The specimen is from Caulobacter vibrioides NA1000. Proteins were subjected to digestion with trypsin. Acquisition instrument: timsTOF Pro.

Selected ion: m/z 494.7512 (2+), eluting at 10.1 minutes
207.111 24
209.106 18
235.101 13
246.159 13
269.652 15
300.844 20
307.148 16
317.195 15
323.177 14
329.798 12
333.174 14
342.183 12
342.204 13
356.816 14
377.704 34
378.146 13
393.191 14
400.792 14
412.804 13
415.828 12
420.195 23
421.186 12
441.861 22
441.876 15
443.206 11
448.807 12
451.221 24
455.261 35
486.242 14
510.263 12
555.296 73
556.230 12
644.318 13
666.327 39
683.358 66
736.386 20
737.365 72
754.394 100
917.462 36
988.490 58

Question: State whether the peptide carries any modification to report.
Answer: Modifications to report: none.

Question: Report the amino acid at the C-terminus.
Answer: R = arginine.

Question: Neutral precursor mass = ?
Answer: 987.488 Da, calculated as (m/z − 1.00728) × 2.

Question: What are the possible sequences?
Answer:
* AYAQTHAAR	0.99

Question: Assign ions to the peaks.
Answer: 246.159: y2 | 317.195: y3 | 555.296: y5 | 683.358: y6 | 342.183: y6(2+) | 754.394: y7 | 377.704: y7(2+) | 917.462: y8 | 666.327: y6-NH3 | 333.174: y6-H2O(2+) | 736.386: y7-H2O | 737.365: y7-NH3 | 207.111: a2 | 486.242: parent-NH3(2+)